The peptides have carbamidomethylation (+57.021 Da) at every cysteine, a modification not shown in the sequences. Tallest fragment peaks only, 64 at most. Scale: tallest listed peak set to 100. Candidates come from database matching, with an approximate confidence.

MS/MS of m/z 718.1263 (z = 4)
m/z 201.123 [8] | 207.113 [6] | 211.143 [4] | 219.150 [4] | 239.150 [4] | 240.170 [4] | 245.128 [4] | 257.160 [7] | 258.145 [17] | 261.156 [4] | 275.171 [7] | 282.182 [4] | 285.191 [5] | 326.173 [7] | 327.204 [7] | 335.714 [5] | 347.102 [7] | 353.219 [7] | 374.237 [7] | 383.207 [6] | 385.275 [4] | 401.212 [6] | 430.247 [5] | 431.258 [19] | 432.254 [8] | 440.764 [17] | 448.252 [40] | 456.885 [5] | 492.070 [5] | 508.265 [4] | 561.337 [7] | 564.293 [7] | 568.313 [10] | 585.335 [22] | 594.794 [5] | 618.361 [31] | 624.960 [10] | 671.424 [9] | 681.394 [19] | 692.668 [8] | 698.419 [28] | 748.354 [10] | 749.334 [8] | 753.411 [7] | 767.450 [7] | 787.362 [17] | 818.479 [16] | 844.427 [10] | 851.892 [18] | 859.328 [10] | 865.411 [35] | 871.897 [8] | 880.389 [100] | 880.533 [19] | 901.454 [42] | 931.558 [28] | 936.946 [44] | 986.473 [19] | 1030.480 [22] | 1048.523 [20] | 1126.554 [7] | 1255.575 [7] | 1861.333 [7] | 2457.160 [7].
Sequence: [Carbamyl]-IATQKILSVLGECLDHFGPGCVGVQK
Certainty: 98%
PTMs: carbamylation on the N-terminus
Formula: C125H205N35O38S2
Monoisotopic mass: 2868.4626 Da
Matched intensity: 55%
Bond coverage: 13 of 25
Protein match: Poly(A) RNA polymerase, mitochondrial (MTPAP, Q9NVV4)
Matched peaks:
201.12: int(LS)
257.16: y5-NH3 2+
258.15: y2-NH3
275.17: y2
347.10: int(GEC)
374.24: y3
431.26: y4
440.76: b8-H2O 2+
568.31: b5-NH3
585.34: b5
624.96: y17 3+
681.39: b6-NH3
698.42: b6
787.36: y14 2+
844.43: y8
851.89: y15 2+
871.90: y16-NH3 2+
880.39: y16 2+
880.53: b8-H2O
901.45: y9
936.95: y17 2+
986.47: y18 2+
1048.52: y10

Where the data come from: Derived from Homo sapiens. Experimental condition: strain: LoVo. Protein digestion was performed with trypsin. The fragments were produced by HCD.